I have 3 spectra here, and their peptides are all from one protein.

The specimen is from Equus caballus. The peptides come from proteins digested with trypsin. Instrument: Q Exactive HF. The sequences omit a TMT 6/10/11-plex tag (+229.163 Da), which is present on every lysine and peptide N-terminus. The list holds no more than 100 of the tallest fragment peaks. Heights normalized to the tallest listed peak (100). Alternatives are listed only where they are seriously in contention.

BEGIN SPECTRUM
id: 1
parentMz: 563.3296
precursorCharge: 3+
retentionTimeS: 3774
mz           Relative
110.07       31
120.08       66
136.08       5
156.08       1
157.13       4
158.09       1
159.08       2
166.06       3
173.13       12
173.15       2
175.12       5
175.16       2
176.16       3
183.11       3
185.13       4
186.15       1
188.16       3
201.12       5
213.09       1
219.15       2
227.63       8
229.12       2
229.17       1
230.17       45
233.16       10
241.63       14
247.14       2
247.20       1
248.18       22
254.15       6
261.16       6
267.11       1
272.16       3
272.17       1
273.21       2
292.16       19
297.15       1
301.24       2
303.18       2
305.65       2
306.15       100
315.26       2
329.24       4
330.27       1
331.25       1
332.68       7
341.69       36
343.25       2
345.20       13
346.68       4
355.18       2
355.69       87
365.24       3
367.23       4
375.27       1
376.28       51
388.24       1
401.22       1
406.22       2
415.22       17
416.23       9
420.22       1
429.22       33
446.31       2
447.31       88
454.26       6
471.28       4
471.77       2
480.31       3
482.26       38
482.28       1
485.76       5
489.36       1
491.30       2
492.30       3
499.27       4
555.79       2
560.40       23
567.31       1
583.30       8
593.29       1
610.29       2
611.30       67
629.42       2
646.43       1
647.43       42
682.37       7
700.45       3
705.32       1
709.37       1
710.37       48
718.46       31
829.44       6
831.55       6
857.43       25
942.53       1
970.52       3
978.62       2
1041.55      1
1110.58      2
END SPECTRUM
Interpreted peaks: 376.28 -> y(1) | 447.31 -> y(2) | 560.40 -> y(3) | 647.43 -> y(4) | 718.46 -> y(5) | 831.55 -> y(6) | 978.62 -> y(7) | 345.20 -> b(1) | 482.26 -> b(2) | 241.63 -> b(2)²⁺ | 611.30 -> b(3) | 306.15 -> b(3)²⁺ | 710.37 -> b(4) | 355.69 -> b(4)²⁺ | 857.43 -> b(5) | 429.22 -> b(5)²⁺ | 970.52 -> b(6) | 485.76 -> b(6)²⁺ | 1041.55 -> b(7) | 629.42 -> y(4)-H2O | 700.45 -> y(5)-H2O | 593.29 -> b(3)-H2O | 297.15 -> b(3)-H2O²⁺ | 346.68 -> b(4)-H2O²⁺ | 420.22 -> b(5)-H2O²⁺ | 1110.58 -> b(8)-H2O | 555.79 -> b(8)-H2O²⁺ | 454.26 -> a(2) | 583.30 -> a(3) | 682.37 -> a(4) | 829.44 -> a(5) | 942.53 -> a(6) | 157.13 -> int(LA-CO) | 159.08 -> int(AS) | 173.13 -> int(SL-CO) | 183.11 -> int(SL-H2O) | 185.13 -> int(LA) | 201.12 -> int(SL) | 219.15 -> int(VF-CO) | 229.12 -> int(EV) | 233.16 -> int(FL-CO) | 247.14 -> int(VF) | 254.15 -> int(LAS-H2O) | 261.16 -> int(FL) | 267.11 -> int(HE) | 272.16 -> int(LAS) | 110.07 -> immonium H | 120.08 -> immonium F | 230.17 -> tag ion
ID: DHEVFLASLAK (99%)

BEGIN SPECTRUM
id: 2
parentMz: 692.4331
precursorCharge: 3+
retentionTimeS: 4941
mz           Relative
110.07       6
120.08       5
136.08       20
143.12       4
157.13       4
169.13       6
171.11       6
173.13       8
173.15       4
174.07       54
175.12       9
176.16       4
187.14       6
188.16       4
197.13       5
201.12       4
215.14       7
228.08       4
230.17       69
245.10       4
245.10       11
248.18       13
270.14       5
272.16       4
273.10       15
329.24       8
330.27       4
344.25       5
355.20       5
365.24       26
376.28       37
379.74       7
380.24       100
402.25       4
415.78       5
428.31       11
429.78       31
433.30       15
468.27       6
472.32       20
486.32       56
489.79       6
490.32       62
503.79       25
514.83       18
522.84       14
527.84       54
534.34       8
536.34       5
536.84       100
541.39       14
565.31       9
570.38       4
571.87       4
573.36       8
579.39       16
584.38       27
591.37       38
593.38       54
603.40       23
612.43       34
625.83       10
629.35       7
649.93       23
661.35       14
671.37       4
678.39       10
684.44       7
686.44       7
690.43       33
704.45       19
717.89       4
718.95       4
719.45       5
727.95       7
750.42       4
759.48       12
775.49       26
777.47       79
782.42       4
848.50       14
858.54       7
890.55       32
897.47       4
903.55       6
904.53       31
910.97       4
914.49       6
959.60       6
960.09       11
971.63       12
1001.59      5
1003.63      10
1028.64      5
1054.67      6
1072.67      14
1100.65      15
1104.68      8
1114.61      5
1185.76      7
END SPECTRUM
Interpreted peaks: 376.28 -> y(1) | 490.32 -> y(2) | 603.40 -> y(3) | 690.43 -> y(4) | 777.47 -> y(5) | 890.55 -> y(6) | 1003.63 -> y(7) | 1104.68 -> y(8) | 759.48 -> b(3) | 380.24 -> b(3)²⁺ | 858.54 -> b(4) | 429.78 -> b(4)²⁺ | 971.63 -> b(5) | 486.32 -> b(5)²⁺ | 1072.67 -> b(6) | 536.84 -> b(6)²⁺ | 1185.76 -> b(7) | 593.38 -> b(7)²⁺ | 649.93 -> b(8)²⁺ | 1054.67 -> b(6)-H2O | 527.84 -> b(6)-H2O²⁺ | 584.38 -> b(7)-H2O²⁺ | 684.44 -> b(9)-H2O²⁺ | 727.95 -> b(10)-H2O²⁺ | 686.44 -> precursor-H2O³⁺ | 173.13 -> int(LS-CO) | 187.14 -> int(LT-CO) | 197.13 -> int(LT-H2O) | 201.12 -> int(LS) | 215.14 -> int(LT) | 230.17 -> tag ion
ID: KGDVLTLLSSINK (99%)

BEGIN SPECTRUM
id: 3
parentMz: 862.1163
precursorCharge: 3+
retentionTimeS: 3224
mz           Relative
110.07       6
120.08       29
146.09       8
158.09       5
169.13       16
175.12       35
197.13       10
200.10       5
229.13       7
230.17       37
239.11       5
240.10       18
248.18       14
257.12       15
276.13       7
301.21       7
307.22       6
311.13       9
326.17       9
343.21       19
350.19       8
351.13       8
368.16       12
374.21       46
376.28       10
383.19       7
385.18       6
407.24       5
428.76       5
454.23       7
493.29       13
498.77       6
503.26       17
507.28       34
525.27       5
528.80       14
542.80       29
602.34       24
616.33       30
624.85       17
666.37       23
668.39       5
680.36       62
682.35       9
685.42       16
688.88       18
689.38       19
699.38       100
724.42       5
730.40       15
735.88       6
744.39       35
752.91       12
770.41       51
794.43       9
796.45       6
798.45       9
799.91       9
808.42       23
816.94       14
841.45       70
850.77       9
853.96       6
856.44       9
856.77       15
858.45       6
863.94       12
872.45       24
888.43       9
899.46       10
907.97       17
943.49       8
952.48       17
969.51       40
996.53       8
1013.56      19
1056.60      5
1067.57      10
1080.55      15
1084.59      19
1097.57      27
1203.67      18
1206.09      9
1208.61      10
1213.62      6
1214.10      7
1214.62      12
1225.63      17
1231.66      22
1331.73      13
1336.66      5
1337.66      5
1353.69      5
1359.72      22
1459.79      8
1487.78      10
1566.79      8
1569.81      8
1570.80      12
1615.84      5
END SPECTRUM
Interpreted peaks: 175.12 -> y(1) | 374.21 -> y(4) | 503.26 -> y(5) | 699.38 -> y(7) | 350.19 -> y(7)²⁺ | 770.41 -> y(8) | 841.45 -> y(9) | 969.51 -> y(10) | 1097.57 -> y(11) | 1225.63 -> y(12) | 1353.69 -> y(13) | 301.21 -> b(1) | 685.42 -> b(4) | 343.21 -> b(4)²⁺ | 407.24 -> b(5)²⁺ | 1013.56 -> b(7) | 507.28 -> b(7)²⁺ | 1084.59 -> b(8) | 542.80 -> b(8)²⁺ | 1231.66 -> b(9) | 616.33 -> b(9)²⁺ | 1359.72 -> b(10) | 680.36 -> b(10)²⁺ | 1487.78 -> b(11) | 744.39 -> b(11)²⁺ | 1615.84 -> b(12) | 808.42 -> b(12)²⁺ | 872.45 -> b(13)²⁺ | 907.97 -> b(14)²⁺ | 943.49 -> b(15)²⁺ | 158.09 -> y(1)-NH3 | 229.13 -> y(2)-NH3 | 682.35 -> y(7)-NH3 | 952.48 -> y(10)-NH3 | 1080.55 -> y(11)-NH3 | 1208.61 -> y(12)-NH3 | 1336.66 -> y(13)-NH3 | 668.39 -> b(4)-NH3 | 796.45 -> b(5)-NH3 | 996.53 -> b(7)-NH3 | 498.77 -> b(7)-NH3²⁺ | 1067.57 -> b(8)-NH3 | 735.88 -> b(11)-NH3²⁺ | 799.91 -> b(12)-NH3²⁺ | 863.94 -> b(13)-NH3²⁺ | 899.46 -> b(14)-NH3²⁺ | 1056.60 -> a(8) | 1203.67 -> a(9) | 1331.73 -> a(10) | 1459.79 -> a(11) | 856.44 -> precursor-NH3³⁺ | 169.13 -> int(PV-CO) | 197.13 -> int(PV) | 200.10 -> int(QA) | 257.12 -> int(QQ) | 276.13 -> int(FQ) | 326.17 -> int(PVE) | 383.19 -> int(PVEG) | 385.18 -> int(QQQ) | 454.23 -> int(PVEGA) | 525.27 -> int(PVEGAA) | 120.08 -> immonium F | 230.17 -> tag ion | 856.77 -> precursor-NH3³⁺ isotope | 1337.66 -> y(13)-NH3 isotope
ID: ALRDQAEAFQQQQAAPVEGAAR (99%)

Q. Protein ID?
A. Spectrin alpha, erythrocytic 1 (SPTA1, F6ZK25).